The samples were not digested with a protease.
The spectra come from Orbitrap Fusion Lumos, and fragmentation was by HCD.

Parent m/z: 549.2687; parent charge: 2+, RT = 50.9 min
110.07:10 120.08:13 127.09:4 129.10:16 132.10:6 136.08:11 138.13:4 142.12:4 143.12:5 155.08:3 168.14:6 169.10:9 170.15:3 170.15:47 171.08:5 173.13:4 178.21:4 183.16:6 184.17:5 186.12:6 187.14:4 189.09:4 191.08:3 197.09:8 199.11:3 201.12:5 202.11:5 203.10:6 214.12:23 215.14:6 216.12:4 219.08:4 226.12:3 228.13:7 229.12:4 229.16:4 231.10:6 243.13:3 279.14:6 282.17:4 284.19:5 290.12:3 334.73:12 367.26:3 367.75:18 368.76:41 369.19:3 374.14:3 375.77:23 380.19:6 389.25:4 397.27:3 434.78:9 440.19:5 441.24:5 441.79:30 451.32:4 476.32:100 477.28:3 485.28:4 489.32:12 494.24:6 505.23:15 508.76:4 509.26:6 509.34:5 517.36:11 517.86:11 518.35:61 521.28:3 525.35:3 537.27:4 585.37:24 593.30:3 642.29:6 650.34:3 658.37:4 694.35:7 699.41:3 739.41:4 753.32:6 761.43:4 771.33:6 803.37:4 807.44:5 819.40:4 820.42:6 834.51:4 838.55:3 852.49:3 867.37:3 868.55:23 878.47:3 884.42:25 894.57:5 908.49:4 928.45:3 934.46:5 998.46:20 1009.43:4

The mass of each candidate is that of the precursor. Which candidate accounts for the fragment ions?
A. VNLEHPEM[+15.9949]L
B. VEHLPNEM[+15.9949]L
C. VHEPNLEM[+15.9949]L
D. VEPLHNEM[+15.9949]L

Candidate A: VNLEHPEM[+15.9949]L. How many b and y ions does each candidate match? 10 for A, 5 for B, 4 for C and 5 for D.

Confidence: 99%
Fragment matches:
ion	m/z
y7	884.42
b2	214.12
y8	998.46
y4	505.23
Imm-H	110.07
b2-NH3	197.09
y5	642.29
y2	279.14
y1	132.10
y2-CH4SO	215.14
y7-CH4SO	820.42
a2	186.12
y6	771.33
y6-H2O	753.32
y4-CH4SO	441.24
y8-CH4SO	934.46
b7	819.40
b5	593.30